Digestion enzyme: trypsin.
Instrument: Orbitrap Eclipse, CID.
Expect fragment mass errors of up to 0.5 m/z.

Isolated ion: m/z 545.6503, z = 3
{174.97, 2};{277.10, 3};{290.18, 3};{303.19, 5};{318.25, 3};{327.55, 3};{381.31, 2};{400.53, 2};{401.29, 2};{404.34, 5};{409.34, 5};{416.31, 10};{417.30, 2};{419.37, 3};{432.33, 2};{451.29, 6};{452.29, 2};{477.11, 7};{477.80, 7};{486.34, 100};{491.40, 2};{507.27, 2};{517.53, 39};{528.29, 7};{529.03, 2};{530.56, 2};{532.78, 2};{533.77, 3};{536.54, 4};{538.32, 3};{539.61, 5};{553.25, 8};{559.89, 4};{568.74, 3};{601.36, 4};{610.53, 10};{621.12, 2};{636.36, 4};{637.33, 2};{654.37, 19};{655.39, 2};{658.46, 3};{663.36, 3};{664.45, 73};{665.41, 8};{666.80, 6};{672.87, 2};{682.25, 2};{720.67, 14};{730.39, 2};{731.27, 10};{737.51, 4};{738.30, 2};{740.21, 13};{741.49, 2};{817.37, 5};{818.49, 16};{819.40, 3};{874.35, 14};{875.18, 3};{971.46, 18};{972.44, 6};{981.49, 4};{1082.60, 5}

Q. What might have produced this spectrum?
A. [+304.2071]-VLFPGYTHLQR [0.99]

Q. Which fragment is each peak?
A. 277.10 = y4^2, 303.19 = y2, 404.34 = b1, 409.34 = y6^2, 416.31 = y3, 417.30 = y3 isotope, 486.34 = y8^2, 517.53 = b2, 553.25 = y4, 559.89 = y9^2, 601.36 = b8-H2O^2, 610.53 = b8^2, 654.37 = y5, 655.39 = y5 isotope, 664.45 = b3, 665.41 = b3 isotope, 666.80 = b9^2, 731.27 = b10^2, 817.37 = y6, 818.49 = b5, 819.40 = b5 isotope, 874.35 = y7, 875.18 = y7 isotope, 971.46 = y8, 972.44 = y8 isotope, 981.49 = b6, 1082.60 = b7

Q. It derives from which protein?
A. Argininosuccinate lyase (Asl, Q91YI0), residues 153 to 163.

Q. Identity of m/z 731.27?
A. The peak at m/z 731.27 is the ion b10^2, which here means the first 10 residues (VLFPGYTHLQ), charge 2+.